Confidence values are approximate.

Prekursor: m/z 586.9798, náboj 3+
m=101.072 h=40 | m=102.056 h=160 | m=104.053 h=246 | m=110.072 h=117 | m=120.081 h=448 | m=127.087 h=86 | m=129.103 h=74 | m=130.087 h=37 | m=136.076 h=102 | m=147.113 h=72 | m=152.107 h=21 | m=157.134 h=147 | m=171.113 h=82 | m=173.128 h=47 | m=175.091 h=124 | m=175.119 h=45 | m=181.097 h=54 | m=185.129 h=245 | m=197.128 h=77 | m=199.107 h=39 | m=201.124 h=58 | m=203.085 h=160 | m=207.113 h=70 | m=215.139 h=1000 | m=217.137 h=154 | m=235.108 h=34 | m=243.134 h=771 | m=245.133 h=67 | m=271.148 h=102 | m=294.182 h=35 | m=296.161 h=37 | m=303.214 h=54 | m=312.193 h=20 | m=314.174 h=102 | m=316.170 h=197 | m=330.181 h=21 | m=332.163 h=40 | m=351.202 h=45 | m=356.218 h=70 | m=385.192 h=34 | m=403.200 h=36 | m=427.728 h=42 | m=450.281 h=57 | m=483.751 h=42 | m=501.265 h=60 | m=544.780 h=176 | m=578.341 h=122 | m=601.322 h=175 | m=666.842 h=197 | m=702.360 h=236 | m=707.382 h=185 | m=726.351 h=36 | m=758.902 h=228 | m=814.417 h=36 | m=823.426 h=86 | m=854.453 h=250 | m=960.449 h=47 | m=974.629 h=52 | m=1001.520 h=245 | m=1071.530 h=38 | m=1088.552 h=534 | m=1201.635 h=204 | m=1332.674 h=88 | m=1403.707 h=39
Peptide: LELAMLSFFEQFRK (prob. 99%)
Modified residues: none
Error: +0.1 ppm
Protein match: Exportin-7 (XPO7, Q9UIA9)
Protein positions: 546-559
Species: Homo sapiens
Neutral mass: 1757.918 Da
Residues the ladder does not order: none
What each peak is: 147.11 -> y1 +K, 303.21 -> y2 +R, 450.28 -> y3 +F, 578.34 -> y4 +Q, 707.38 -> y5 +E, 854.45 -> y6 +F, 427.73 -> y6++, 1001.52 -> y7 +F, 501.27 -> y7++, 1088.55 -> y8 +S, 544.78 -> y8++, 1201.64 -> y9 +L, 601.32 -> y9++, 1332.67 -> y10 +M, 666.84 -> y10++, 1403.71 -> y11 +A, 702.36 -> y11++, 758.90 -> y12++ +L, 823.43 -> y13++ +E, 243.13 -> b2 +LE, 356.22 -> b3 +L, 129.10 -> y1-H2O, 130.09 -> y1-NH3, 1071.53 -> y8-NH3, 814.42 -> y13-H2O++, 215.14 -> a2, 157.13 -> LA-CO internal, 173.13 -> LS-CO internal, 175.09 -> AM-CO internal, 185.13 -> LA internal, 201.12 -> LS internal, 203.09 -> AM internal, 207.11 -> SF-CO internal, 217.14 -> ML-CO internal, 235.11 -> SF internal, 245.13 -> ML internal, 316.17 -> LAM internal, 332.16 -> MLS internal, 403.20 -> AMLS internal, 101.07 -> immonium Q, 102.06 -> immonium E, 104.05 -> immonium M, 120.08 -> immonium F

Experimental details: The origin of the sample is Homo sapiens. Experimental condition: material: cells; extract: HLA class I bound peptides (immunoprecipitation); fraction: SCX fraction 3. Fragmentation by HCD.